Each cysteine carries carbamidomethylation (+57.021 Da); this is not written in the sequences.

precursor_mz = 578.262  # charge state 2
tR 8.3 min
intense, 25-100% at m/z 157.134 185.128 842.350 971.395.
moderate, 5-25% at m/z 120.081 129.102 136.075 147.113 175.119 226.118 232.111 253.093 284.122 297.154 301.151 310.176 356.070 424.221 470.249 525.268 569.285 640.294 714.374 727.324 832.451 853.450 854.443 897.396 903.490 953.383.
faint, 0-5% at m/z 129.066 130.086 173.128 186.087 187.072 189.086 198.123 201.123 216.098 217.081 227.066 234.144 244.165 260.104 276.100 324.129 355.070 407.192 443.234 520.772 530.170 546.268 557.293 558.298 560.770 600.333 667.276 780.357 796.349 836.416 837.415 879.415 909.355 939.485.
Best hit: AIEDSDTNYK
Estimated confidence: high
Could also be: -
Formula: C48H74N12O21; Calculated monoisotopic mass: 1154.5091 Da; Observed mass: 1154.509 Da; Residues the ladder does not order: A1-I2
Annotation:
y1 147.11
y2 310.18
y3 424.22
y4 525.27
y5 640.29
y6 727.32
y7 842.35
y8 971.40
b2 185.13
y1-H2O 129.10
y1-NH3 130.09
y3-NH3 407.19
y8-H2O 953.38
a2 157.13
int DT-CO 189.09
int TN 216.10
int DT 217.08
Y immonium 136.08

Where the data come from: Proteolysis: trypsin. Ions fragmented via HCD.